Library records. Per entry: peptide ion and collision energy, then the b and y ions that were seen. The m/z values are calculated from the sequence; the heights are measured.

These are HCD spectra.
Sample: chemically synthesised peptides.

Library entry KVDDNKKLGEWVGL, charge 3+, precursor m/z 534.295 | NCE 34
mz = 132.102 intensity = 73 id = y1
mz = 189.123 intensity = 100 id = y2
mz = 228.171 intensity = 7 id = b2
mz = 288.192 intensity = 4 id = y3
mz = 343.198 intensity = 9 id = b3
mz = 414.732 intensity = 5 id = b7 2+
mz = 458.225 intensity = 17 id = b4
mz = 471.274 intensity = 2 id = b8 2+
mz = 499.785 intensity = 3 id = b9 2+
mz = 564.306 intensity = 10 id = b10 2+
mz = 572.267 intensity = 3 id = b5
mz = 657.346 intensity = 30 id = b11 2+
mz = 700.362 intensity = 7 id = b6
mz = 706.880 intensity = 10 id = b12 2+
mz = 735.391 intensity = 5 id = b13 2+
mz = 828.457 intensity = 4 id = b7
mz = 941.541 intensity = 2 id = b8
mz = 998.563 intensity = 2 id = b9
mz = 1127.605 intensity = 4 id = b10

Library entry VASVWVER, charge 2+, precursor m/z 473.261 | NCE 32
mz = 171.113 intensity = 41 id = b2
mz = 175.119 intensity = 45 id = y1
mz = 258.145 intensity = 13 id = b3
mz = 295.158 intensity = 4 id = y4 2+
mz = 304.162 intensity = 7 id = y2
mz = 403.230 intensity = 25 id = y3
mz = 589.309 intensity = 88 id = y4
mz = 688.378 intensity = 23 id = y5
mz = 775.410 intensity = 100 id = y6
mz = 846.447 intensity = 45 id = y7

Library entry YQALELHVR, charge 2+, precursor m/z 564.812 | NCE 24
mz = 175.119 intensity = 8 id = y1
mz = 274.187 intensity = 6 id = y2
mz = 292.129 intensity = 73 id = b2
mz = 363.166 intensity = 29 id = b3
mz = 411.246 intensity = 10 id = y3
mz = 419.251 intensity = 11 id = y7 2+
mz = 476.250 intensity = 5 id = b4
mz = 483.280 intensity = 15 id = y8 2+
mz = 524.330 intensity = 15 id = y4
mz = 605.293 intensity = 4 id = b5
mz = 653.373 intensity = 25 id = y5
mz = 718.377 intensity = 10 id = b6
mz = 766.457 intensity = 27 id = y6
mz = 837.494 intensity = 100 id = y7
mz = 855.436 intensity = 3 id = b7
mz = 954.504 intensity = 3 id = b8
mz = 965.553 intensity = 2 id = y8

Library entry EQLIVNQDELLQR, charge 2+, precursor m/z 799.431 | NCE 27
mz = 175.119 intensity = 14 id = y1
mz = 258.108 intensity = 38 id = b2
mz = 303.178 intensity = 14 id = y2
mz = 371.193 intensity = 62 id = b3
mz = 416.262 intensity = 14 id = y3
mz = 484.277 intensity = 33 id = b4
mz = 529.346 intensity = 10 id = y4
mz = 583.345 intensity = 14 id = b5
mz = 658.388 intensity = 10 id = y5
mz = 670.880 intensity = 5 id = y11 2+
mz = 773.415 intensity = 19 id = y6
mz = 901.474 intensity = 19 id = y7
mz = 1015.517 intensity = 86 id = y8
mz = 1114.585 intensity = 100 id = y9
mz = 1227.669 intensity = 33 id = y10

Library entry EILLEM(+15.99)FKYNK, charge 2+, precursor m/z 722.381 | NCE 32
mz = 147.113 intensity = 16 id = y1
mz = 243.134 intensity = 100 id = b2
mz = 261.156 intensity = 20 id = y2
mz = 356.218 intensity = 45 id = b3
mz = 423.713 intensity = 2 id = y6 2+
mz = 424.219 intensity = 27 id = y3
mz = 469.302 intensity = 4 id = b4
mz = 488.234 intensity = 7 id = y7 2+
mz = 544.776 intensity = 20 id = y8 2+
mz = 552.314 intensity = 17 id = y4
mz = 592.307 intensity = 2 id = b9 2+
mz = 598.345 intensity = 3 id = b5
mz = 601.318 intensity = 33 id = y9 2+
mz = 657.860 intensity = 3 id = y10 2+
mz = 699.382 intensity = 18 id = y5
mz = 745.380 intensity = 2 id = b6
mz = 846.418 intensity = 22 id = y6
mz = 975.460 intensity = 42 id = y7
mz = 1088.544 intensity = 33 id = y8
mz = 1183.607 intensity = 3 id = b9
mz = 1201.629 intensity = 22 id = y9
mz = 1297.650 intensity = 2 id = b10

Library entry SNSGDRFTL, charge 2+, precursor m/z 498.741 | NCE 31
mz = 132.102 intensity = 27 id = y1
mz = 202.082 intensity = 38 id = b2
mz = 233.150 intensity = 12 id = y2
mz = 536.319 intensity = 9 id = y4
mz = 617.264 intensity = 7 id = b6
mz = 651.346 intensity = 10 id = y5
mz = 708.367 intensity = 39 id = y6
mz = 764.332 intensity = 6 id = b7
mz = 795.400 intensity = 100 id = y7
mz = 865.380 intensity = 6 id = b8
mz = 909.442 intensity = 5 id = y8

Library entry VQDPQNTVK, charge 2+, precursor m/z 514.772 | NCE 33
mz = 147.113 intensity = 15 id = y1
mz = 228.134 intensity = 27 id = b2
mz = 246.181 intensity = 2 id = y2
mz = 343.161 intensity = 13 id = b3
mz = 343.695 intensity = 11 id = y6 2+
mz = 347.229 intensity = 4 id = y3
mz = 401.209 intensity = 2 id = y7 2+
mz = 461.272 intensity = 10 id = y4
mz = 589.330 intensity = 3 id = y5
mz = 686.383 intensity = 100 id = y6
mz = 801.410 intensity = 58 id = y7
mz = 929.469 intensity = 7 id = y8